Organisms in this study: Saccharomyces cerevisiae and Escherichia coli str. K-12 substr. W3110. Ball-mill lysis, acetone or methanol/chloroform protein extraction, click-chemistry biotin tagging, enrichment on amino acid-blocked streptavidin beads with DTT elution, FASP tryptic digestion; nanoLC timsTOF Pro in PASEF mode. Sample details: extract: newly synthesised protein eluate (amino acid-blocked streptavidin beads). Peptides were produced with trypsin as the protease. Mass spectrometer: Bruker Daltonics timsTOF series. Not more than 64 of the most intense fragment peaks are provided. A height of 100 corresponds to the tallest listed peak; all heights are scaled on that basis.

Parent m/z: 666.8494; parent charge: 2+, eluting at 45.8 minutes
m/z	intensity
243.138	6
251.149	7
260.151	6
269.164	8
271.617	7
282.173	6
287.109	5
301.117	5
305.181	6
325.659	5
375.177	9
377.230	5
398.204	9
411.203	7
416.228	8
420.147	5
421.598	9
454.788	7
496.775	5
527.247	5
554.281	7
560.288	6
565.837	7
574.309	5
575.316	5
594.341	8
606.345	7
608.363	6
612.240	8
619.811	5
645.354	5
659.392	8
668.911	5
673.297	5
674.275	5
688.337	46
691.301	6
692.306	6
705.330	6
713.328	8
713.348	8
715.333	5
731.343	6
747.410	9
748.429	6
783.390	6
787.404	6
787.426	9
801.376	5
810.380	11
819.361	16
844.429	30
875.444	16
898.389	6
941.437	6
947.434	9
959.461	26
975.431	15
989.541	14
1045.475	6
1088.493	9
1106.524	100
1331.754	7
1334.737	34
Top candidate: IIFDGVNSAFHL
Certainty: 0.99
Lower-ranked matches: nothing close
Mods: none
Error: -2.4 ppm
Bond coverage: 8 of 11
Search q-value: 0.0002
From protein: Beta-galactosidase (lacZ, Q8X685)
Position in protein: 142-153
Organism: Escherichia coli
Measured neutral mass: 1331.684 Da
Specificity: one end was not made by the enzyme
Order taken from the database: S8-A9, H11-L12
Fragment matches:
243.138	6	n/a
251.149	7	y2-H2O
260.151	6	n/a
269.164	8	y2
271.617	7	n/a
282.173	6	n/a
287.109	5	n/a
301.117	5	n/a
305.181	6	n/a
325.659	5	n/a
375.177	9	n/a
377.230	5	n/a
398.204	9	n/a
411.203	7	n/a
416.228	8	y3
420.147	5	n/a
421.598	9	n/a
454.788	7	n/a
496.775	5	n/a
527.247	5	n/a
554.281	7	n/a
560.288	6	n/a
565.837	7	n/a
574.309	5	y5
575.316	5	n/a
594.341	8	n/a
606.345	7	n/a
608.363	6	n/a
612.240	8	n/a
619.811	5	n/a
645.354	5	b6
659.392	8	n/a
668.911	5	n/a
673.297	5	n/a
674.275	5	n/a
688.337	46	y6
691.301	6	n/a
692.306	6	n/a
705.330	6	n/a
713.328	8	n/a
713.348	8	n/a
715.333	5	n/a
731.343	6	n/a
747.410	9	n/a
748.429	6	n/a
783.390	6	n/a
787.404	6	y7
787.426	9	n/a
801.376	5	n/a
810.380	11	n/a
819.361	16	n/a
844.429	30	y8
875.444	16	n/a
898.389	6	n/a
941.437	6	y9-H2O
947.434	9	n/a
959.461	26	y9
975.431	15	n/a
989.541	14	n/a
1045.475	6	n/a
1088.493	9	n/a
1106.524	100	y10
1331.754	7	n/a
1334.737	34	n/a